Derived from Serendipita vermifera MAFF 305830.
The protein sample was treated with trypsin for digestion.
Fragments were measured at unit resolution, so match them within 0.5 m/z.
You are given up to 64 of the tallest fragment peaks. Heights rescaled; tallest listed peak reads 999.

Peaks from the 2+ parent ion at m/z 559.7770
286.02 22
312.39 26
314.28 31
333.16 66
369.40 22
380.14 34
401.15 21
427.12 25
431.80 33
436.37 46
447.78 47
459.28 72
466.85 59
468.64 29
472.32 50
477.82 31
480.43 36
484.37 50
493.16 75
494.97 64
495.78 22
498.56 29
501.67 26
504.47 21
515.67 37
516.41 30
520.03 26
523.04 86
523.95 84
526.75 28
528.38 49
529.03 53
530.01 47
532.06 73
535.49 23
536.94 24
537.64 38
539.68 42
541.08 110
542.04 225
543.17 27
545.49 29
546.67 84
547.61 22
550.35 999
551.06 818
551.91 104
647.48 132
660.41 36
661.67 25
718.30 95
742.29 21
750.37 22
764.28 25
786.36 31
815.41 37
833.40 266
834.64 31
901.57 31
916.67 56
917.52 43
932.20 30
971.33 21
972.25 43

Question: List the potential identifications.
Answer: DAVDATNVDAK
Assignment confidence: high, 90%
Alternative assignments: nothing close

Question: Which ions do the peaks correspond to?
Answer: 333.16 [y3]; 647.48 [y6]; 718.30 [y7]; 833.40 [y8]; 401.15 [b4]; 472.32 [b5]; 786.36 [b8]; 901.57 [b9]; 528.38 [y5-H2O]; 815.41 [y8-H2O]; 550.35 [p-H2O^2+]